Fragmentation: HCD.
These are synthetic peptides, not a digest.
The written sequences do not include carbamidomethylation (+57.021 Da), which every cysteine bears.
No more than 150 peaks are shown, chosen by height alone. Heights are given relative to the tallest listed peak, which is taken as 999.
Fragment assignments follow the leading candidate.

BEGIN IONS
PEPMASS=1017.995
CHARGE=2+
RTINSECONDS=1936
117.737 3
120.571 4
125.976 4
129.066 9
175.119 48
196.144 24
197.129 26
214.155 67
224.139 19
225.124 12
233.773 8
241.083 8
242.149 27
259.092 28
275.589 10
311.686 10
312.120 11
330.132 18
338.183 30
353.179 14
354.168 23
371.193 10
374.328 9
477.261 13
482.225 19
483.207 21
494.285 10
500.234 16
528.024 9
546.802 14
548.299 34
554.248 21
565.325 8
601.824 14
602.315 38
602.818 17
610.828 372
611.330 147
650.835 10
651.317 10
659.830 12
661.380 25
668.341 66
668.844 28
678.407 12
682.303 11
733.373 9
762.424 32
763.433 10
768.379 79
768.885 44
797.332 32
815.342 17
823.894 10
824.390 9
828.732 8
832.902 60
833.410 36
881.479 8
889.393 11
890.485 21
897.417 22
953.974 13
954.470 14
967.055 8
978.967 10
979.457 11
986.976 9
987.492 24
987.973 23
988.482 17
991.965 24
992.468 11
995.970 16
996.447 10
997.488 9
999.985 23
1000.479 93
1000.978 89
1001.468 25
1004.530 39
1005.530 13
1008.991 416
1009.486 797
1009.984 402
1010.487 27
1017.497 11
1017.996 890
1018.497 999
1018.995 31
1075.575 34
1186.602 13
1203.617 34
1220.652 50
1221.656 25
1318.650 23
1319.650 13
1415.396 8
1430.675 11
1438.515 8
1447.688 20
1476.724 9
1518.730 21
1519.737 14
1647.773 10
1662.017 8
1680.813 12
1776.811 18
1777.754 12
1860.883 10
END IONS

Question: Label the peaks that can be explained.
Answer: 175.119 [y1] | 338.183 [y2] | 494.285 [y3] | 565.325 [y4] | 678.407 [y5] | 546.802 [y9^2] | 1220.652 [y10] | 610.828 [y10^2] | 668.341 [y11^2] | 768.379 [y13^2] | 832.902 [y14^2] | 897.417 [y15^2] | 953.974 [y16^2] | 242.149 [b2] | 371.193 [b3] | 500.234 [b4] | 815.342 [b7] | 1860.883 [b16] | 477.261 [y3-NH3] | 548.299 [y4-NH3] | 661.380 [y5-NH3] | 762.424 [y6-NH3] | 890.485 [y7-NH3] | 1004.530 [y8-NH3] | 1075.575 [y9-NH3] | 1203.617 [y10-NH3] | 601.824 [y10-H2O^2] | 602.315 [y10-NH3^2] | 1318.650 [y11-NH3] | 659.830 [y11-NH3^2] | 1447.688 [y12-NH3] | 1518.730 [y13-NH3] | 1647.773 [y14-NH3] | 823.894 [y14-H2O^2] | 1776.811 [y15-NH3] | 224.139 [b2-H2O] | 225.124 [b2-NH3] | 353.179 [b3-H2O] | 354.168 [b3-NH3] | 482.225 [b4-H2O] | 483.207 [b4-NH3] | 554.248 [b5-NH3] | 682.303 [b6-H2O] | 797.332 [b7-H2O] | 214.155 [a2] | 1008.991 [p-H2O^2] | 1009.486 [p-NH3^2] | 1017.996 [p^2] | 241.083 [int EE-H2O] | 259.092 [int EE] | 312.120 [int EEA-H2O] | 330.132 [int EEA] | 602.818 [y10-NH3^2 M+1] | 611.330 [y10^2 M+1] | 668.844 [y11^2 M+1] | 763.433 [y6-NH3 M+1] | 768.885 [y13^2 M+1] | 824.390 [y14-H2O^2 M+1] | 833.410 [y14^2 M+1] | 954.470 [y16^2 M+1] | 1005.530 [y8-NH3 M+1] | 1009.984 [p-NH3^2 M+1] | 1010.487 [p-NH3^2 M+2] | 1018.497 [p^2 M+1] | 1018.995 [p^2 M+2] | 1221.656 [y10 M+1] | 1319.650 [y11-NH3 M+1] | 1519.737 [y13-NH3 M+1]

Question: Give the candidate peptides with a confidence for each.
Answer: {"QIEEAEDQANQTLARYR": "secure"}

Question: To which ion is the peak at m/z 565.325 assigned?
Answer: It is y4 at m/z 565.325: the last 4 residues (ARYR), charge 1+.

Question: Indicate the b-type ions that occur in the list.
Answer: b2, b3, b4, b7 and b16.

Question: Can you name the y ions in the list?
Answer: y1, y2, y3, y4, y5, y9, y10, y11, y13, y14, y15 and y16.